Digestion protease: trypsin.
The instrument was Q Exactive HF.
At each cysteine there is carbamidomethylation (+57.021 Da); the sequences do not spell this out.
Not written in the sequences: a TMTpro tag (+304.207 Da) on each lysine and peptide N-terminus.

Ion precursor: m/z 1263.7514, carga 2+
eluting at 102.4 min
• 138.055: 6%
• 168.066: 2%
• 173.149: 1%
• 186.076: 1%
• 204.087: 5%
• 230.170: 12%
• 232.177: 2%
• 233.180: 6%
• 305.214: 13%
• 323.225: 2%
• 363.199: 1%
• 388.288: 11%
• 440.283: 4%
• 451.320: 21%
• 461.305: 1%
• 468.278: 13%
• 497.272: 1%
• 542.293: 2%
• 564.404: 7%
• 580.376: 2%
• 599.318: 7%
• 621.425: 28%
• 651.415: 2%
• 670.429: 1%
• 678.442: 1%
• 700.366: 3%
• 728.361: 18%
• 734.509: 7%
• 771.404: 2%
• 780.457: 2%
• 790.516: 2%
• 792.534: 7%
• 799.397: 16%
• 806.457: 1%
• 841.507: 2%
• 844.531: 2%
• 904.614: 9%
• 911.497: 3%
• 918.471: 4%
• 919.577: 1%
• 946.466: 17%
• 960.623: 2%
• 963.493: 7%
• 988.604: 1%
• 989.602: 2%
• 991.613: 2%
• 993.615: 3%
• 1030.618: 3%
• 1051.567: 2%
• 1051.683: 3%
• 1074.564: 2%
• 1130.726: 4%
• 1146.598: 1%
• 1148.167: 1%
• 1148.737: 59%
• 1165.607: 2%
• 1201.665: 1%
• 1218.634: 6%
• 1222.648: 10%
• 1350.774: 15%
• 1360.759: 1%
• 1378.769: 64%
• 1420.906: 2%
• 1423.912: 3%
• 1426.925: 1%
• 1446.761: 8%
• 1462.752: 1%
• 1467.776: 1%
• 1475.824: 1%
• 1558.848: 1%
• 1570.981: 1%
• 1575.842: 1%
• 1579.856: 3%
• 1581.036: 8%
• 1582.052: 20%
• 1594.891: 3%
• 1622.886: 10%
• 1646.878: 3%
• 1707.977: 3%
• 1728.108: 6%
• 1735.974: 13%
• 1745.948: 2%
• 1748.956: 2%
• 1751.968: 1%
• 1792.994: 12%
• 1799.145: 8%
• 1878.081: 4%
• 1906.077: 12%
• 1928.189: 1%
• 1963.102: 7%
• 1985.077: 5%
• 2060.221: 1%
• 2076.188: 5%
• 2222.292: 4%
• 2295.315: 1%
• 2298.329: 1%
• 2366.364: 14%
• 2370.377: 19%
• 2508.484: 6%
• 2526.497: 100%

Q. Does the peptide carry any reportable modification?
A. No, none.

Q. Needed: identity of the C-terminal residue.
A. The residue is lysine (K).

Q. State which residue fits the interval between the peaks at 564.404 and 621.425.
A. The interval measures 57.021 and matches glycine (G), residue mass 57.021.

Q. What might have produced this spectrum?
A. YMEAFKPFLGIGLK
Match confidence: high, 99%

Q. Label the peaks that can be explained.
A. 451.320 -> y1+ | 564.404 -> y2+ | 621.425 -> y3+ | 734.509 -> y4+ | 904.614 -> y6+ | 1051.683 -> y7+ | 1148.737 -> y8+ | 1581.036 -> y9+ | 1728.108 -> y10+ | 1799.145 -> y11+ | 1928.189 -> y12+ | 468.278 -> b1+ | 599.318 -> b2+ | 728.361 -> b3+ | 799.397 -> b4+ | 946.466 -> b5+ | 1378.769 -> b6+ | 1475.824 -> b7+ | 1622.886 -> b8+ | 1735.974 -> b9+ | 1792.994 -> b10+ | 1906.077 -> b11+ | 1963.102 -> b12+ | 2076.188 -> b13+ | 1360.759 -> b6-H2O+ | 440.283 -> a1+ | 700.366 -> a3+ | 771.404 -> a4+ | 918.471 -> a5+ | 1350.774 -> a6+ | 1594.891 -> a8+ | 1707.977 -> a9+ | 1878.081 -> a11+ | 2526.497 -> prec+ | 580.376 -> int FK | 651.415 -> int AFK | 780.457 -> int EAFK | 790.516 -> int KPFL | 305.214 -> cleaved tag

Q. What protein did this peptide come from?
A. Importin subunit beta-1 (Kpnb1, P52296), residues 645 to 658.